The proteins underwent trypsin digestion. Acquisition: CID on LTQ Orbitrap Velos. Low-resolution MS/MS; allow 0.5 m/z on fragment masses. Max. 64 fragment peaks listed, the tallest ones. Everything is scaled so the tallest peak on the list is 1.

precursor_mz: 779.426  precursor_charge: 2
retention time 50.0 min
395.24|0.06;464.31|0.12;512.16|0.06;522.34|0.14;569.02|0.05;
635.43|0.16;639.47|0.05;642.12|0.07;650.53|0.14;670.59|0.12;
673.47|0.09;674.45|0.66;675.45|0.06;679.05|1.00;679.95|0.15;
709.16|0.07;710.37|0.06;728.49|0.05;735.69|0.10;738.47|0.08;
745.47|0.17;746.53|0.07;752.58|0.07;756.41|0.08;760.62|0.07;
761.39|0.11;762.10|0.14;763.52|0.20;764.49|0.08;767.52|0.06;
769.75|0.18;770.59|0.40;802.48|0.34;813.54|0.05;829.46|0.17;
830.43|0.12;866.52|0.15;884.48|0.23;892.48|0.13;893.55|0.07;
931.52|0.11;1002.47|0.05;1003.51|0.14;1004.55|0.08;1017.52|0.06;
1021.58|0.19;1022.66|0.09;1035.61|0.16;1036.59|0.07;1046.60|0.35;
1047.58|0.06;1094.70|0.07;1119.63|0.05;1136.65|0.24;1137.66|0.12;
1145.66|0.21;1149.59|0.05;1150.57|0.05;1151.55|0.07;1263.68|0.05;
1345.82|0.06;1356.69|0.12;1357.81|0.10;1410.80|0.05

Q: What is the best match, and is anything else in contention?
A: IVSIVDEGAPITTSR, very strong

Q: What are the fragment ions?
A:
m/z 395.24: b4-H2O
m/z 464.31: y4
m/z 673.47: y13++
m/z 674.45: y6
m/z 675.45: y6 isotope
m/z 738.47: b7-H2O
m/z 745.47: y7
m/z 746.53: y7 isotope
m/z 756.41: b7
m/z 770.59: parent-H2O++
m/z 802.48: y8
m/z 813.54: b8
m/z 866.52: b9-H2O
m/z 884.48: b9
m/z 931.52: y9
m/z 1046.60: y10
m/z 1047.58: y10 isotope
m/z 1094.70: b11
m/z 1145.66: y11
m/z 1345.82: y13

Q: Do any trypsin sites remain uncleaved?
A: None.

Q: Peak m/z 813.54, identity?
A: Ion: b8. m/z: 813.54. Corresponds to the first 8 residues (IVSIVDEG), charge 1+.

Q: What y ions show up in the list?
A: y4, y6, y7, y8, y9, y10, y11 and y13.

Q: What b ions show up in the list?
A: b7, b8, b9 and b11.